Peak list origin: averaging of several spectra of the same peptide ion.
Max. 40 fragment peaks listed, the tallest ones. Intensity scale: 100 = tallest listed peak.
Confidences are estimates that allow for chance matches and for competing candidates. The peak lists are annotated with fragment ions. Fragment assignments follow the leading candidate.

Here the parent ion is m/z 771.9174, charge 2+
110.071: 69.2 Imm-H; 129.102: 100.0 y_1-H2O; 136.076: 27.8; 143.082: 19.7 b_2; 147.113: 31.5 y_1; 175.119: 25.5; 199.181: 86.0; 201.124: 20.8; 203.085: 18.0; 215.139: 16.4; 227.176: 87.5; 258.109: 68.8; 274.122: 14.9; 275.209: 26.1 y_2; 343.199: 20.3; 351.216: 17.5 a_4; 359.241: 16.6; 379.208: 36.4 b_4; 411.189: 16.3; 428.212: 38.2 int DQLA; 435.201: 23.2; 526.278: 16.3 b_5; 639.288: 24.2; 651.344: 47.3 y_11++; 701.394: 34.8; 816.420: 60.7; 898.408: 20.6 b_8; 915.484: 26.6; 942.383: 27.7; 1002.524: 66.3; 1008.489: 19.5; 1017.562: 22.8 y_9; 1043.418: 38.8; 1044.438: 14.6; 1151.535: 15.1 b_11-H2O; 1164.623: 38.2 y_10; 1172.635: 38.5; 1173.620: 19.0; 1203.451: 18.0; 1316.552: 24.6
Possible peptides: {"AAVHFEDQLASVKK": "99%"}
Calculated monoisotopic mass: 1541.8202 Da
Explained intensity: 37%
Bond coverage: 7 of 13
Source protein: Isocitrate lyase (aceA, P0A9G6)
Protein positions: 181-194
Order not fixed by the main ion series: E6-Q8, L9-V12

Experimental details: Source species: Escherichia coli. These are HCD spectra.